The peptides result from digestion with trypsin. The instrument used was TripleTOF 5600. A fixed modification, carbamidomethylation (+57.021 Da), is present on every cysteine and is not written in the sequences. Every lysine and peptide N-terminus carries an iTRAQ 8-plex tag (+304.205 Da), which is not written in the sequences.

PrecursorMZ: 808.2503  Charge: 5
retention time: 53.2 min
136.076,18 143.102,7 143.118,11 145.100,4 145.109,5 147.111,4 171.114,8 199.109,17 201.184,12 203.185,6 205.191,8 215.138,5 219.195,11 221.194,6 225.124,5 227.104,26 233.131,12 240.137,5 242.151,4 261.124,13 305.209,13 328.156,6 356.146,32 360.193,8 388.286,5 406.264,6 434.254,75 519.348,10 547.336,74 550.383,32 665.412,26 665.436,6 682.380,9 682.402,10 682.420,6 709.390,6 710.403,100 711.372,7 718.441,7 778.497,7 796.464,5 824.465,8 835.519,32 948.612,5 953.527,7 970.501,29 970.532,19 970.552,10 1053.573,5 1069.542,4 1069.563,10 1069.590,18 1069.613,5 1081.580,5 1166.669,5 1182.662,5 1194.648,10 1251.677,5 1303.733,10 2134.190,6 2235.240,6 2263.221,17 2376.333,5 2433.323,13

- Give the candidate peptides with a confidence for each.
  * EIYPYVIQELRPTLNELGISTPEELGLDKV 0.99

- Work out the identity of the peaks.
  y2 550.383
y3 665.412
y4 778.497
y5 835.519
y6 948.612
y9 1303.733
b1 434.254
b2 547.336
b3 710.403
b5 970.532
b6 1069.590
b7 1182.662
b15 2134.190
b16 2263.221
b17 2376.333
b18 2433.323
a1 406.264
a2 519.348
a3 682.402
a16 2235.240
internal LG-CO 143.118
internal LG 171.114
internal PT 199.109
internal TL 215.138
internal PE 227.104
internal IQ 242.151
internal YP 261.124
internal PEE 356.146
internal PYV 360.193
internal GLDK 718.441
immonium Y 136.076

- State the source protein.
  Cytochrome c oxidase subunit 5A, mitochondrial (COX5A, A0ABI7ZZN3), residues 84 to 113.